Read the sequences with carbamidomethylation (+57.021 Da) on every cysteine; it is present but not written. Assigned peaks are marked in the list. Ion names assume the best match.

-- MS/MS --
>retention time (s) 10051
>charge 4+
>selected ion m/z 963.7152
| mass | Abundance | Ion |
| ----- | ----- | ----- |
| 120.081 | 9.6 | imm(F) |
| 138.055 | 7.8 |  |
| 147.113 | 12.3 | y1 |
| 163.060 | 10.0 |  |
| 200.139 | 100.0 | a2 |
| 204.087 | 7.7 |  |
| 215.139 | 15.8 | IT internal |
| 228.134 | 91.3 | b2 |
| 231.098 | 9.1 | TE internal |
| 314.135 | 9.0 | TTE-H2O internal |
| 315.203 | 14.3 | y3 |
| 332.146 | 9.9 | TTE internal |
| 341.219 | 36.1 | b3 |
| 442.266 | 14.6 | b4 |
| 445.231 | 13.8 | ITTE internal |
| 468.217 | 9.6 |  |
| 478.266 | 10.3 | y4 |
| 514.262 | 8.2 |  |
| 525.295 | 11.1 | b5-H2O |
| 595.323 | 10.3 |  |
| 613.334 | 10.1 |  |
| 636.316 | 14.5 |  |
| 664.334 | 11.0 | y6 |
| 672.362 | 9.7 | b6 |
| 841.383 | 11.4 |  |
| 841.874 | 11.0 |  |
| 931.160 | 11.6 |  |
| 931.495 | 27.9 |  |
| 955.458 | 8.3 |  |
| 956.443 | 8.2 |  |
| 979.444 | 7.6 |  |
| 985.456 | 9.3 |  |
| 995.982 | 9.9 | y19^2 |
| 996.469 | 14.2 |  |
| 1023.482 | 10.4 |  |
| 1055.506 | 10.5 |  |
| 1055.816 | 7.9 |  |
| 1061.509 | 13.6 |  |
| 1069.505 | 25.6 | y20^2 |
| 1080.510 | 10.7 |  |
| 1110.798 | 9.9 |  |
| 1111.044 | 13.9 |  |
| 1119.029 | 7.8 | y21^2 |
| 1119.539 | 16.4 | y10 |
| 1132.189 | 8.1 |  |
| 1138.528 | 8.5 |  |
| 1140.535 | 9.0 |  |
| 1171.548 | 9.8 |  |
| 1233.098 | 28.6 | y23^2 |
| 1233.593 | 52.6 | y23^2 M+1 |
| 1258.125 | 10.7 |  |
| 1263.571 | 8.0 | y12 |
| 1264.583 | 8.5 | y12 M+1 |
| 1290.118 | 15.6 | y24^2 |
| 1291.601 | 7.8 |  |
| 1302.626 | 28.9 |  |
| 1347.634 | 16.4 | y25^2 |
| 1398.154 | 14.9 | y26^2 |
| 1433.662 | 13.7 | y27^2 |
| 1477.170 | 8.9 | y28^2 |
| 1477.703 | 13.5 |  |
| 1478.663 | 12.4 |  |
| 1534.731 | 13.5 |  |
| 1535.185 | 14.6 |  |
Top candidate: NIITTELNSATDNPMVFANRGETVSGGNFHGEYPAK (0.99)
Modified residues: none
Mass error: +2.5 ppm
Matched intensity: 60%
Backbone bonds with an ion: 19 of 35
Protein: Histidine ammonia-lyase (HAL, P42357)
Protein's organism: Homo sapiens
Observed mass: 3850.832 Da

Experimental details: Species sampled: Homo sapiens. Recorded for this sample: method: Q Exactive, LC-MS/MS. Digest: trypsin. The experiment used HCD for fragmentation.